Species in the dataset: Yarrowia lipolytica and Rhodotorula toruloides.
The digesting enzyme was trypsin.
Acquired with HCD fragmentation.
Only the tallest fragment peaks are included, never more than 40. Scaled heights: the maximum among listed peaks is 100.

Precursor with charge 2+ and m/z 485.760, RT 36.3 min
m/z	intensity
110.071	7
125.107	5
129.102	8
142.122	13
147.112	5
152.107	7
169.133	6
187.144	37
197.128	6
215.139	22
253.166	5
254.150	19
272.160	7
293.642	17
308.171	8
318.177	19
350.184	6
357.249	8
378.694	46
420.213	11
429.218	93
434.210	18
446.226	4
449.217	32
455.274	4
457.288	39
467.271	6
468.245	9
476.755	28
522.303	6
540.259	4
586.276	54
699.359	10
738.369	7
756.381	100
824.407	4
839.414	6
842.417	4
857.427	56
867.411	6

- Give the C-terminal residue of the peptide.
  Lysine [K].

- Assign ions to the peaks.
  147.112 is y1 +K, 318.177 is y4 +GGG, 449.217 is y5 +M, 586.276 is y6 +H, 293.642 is y6++, 699.359 is y7 +L, 350.184 is y7++, 756.381 is y8 +G, 378.694 is y8++, 857.427 is y9 +T, 429.218 is y9++, 215.139 is b2 +LT, 272.160 is b3 +G, 522.303 is b5 +LH, 824.407 is b9, 129.102 is y1-H2O, 839.414 is y9-H2O, 420.213 is y9-H2O++, 197.128 is b2-H2O, 254.150 is b3-H2O, 187.144 is a2, 476.755 is precursor-H2O++, 308.171 is int. GLH, 110.071 is Imm-H

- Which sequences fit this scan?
  LTGLHMGGGK
How sure: 0.99

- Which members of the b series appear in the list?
  b2, b3, b5 and b9.

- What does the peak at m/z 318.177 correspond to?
  Peak at m/z 318.177, assigned y4: the last 4 residues (GGGK), charge 1+.

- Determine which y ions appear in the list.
  y1, y4, y5, y6, y7, y8 and y9.

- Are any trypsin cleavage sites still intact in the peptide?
  It has none.